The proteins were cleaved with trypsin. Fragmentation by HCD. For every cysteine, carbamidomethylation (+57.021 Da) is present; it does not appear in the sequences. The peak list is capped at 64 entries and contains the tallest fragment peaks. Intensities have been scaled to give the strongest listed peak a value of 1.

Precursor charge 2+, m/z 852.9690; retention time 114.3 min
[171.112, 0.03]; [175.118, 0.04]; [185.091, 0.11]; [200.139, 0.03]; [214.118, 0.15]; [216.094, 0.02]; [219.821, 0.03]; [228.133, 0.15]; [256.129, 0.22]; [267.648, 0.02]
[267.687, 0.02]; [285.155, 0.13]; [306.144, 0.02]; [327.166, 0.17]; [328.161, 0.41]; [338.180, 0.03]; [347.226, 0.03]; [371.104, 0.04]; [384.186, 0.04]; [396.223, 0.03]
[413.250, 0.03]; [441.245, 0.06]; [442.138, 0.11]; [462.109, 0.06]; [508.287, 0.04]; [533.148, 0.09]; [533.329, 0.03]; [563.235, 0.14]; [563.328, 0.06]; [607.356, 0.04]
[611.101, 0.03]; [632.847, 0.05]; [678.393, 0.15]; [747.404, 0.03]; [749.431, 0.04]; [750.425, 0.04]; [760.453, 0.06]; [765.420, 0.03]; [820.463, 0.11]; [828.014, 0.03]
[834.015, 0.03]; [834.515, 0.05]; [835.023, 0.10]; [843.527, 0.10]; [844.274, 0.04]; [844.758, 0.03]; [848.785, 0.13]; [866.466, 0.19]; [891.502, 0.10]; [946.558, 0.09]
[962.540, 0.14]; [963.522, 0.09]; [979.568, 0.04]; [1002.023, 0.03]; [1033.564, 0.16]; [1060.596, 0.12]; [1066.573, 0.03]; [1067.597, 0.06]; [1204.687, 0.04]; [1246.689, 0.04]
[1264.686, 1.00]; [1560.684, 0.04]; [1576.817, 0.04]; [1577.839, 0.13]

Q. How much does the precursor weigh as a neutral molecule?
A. 1703.923 Da, from (m/z − 1.00728) × 2.

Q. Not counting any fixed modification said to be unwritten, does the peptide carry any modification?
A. Yes, it bears carbamylation on the N-terminus.

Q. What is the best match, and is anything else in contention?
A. (carb)-GLNLPTSITSAAFTLR, very strong

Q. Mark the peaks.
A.
y1 175.118
y5 607.356
y6 678.393
y7 765.420
y8 866.466
y9 979.568
y10 1066.573
y12 1264.686
y12^2 632.847
b2 214.118
b3 328.161
b4 441.245
y7-H2O 747.404
y9-NH3 962.540
y12-H2O 1246.689
a4 413.250
internal LN-CO 200.139
internal LN 228.133

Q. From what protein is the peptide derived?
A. AT-rich interactive domain-containing protein 3A (ARID3A, Q99856), residues 300 to 315; it is shared, with other genes numbering 1.